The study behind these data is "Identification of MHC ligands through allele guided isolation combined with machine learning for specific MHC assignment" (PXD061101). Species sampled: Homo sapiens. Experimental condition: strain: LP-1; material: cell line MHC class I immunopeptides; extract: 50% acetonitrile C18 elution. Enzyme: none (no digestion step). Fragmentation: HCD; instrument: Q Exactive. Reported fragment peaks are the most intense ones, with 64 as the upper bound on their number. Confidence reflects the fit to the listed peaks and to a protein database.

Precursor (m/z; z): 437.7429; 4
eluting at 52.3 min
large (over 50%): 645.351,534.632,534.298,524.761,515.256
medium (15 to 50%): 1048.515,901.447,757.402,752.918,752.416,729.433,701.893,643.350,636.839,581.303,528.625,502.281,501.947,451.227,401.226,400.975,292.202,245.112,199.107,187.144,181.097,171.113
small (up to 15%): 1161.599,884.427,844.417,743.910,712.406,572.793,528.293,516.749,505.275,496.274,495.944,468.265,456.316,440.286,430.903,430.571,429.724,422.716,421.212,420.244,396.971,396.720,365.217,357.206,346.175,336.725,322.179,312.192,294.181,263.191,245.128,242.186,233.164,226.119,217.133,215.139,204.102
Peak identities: 245.112 [y2] | 515.256 [y4] | 643.350 [y5] | 322.179 [y5^2+] | 422.716 [y7^2+] | 901.447 [y8] | 451.227 [y8^2+] | 1048.515 [y9] | 524.761 [y9^2+] | 1161.599 [y10] | 581.303 [y10^2+] | 645.351 [y11^2+] | 430.571 [y11^3+] | 701.893 [y12^2+] | 468.265 [y12^3+] | 400.975 [y14^4+] | 245.128 [b2] | 346.175 [b3] | 294.181 [b5^2+] | 752.416 [b13^2+] | 501.947 [b13^3+] | 534.298 [b14^3+] | 884.427 [y8-17] | 572.793 [y10-17^2+] | 636.839 [y11-17^2+] | 743.910 [b13-17^2+] | 217.133 [a2] | 171.113 [internal PT-28] | 181.097 [internal PT-18] | 187.144 [internal TI-28] | 199.107 [internal PT] | 215.139 [internal TI] | 242.186 [internal IK] | 312.192 [internal PTI] | 440.286 [internal PTIK] | 456.316 [internal TIKI] | 401.226 [y14^4+ iso1] | 430.903 [y11^3+ iso1] | 502.281 [b13^3+ iso1] | 534.632 [b14^3+ iso1] | 752.918 [b13^2+ iso1]
Proposed sequence: FPTIKIFGSNKNRPE, probability 0.99
Mods: none
Explained intensity: 80%
Bonds covered: 12 of 14
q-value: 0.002
Residues the ladder does not order: S9-N10, N12-R13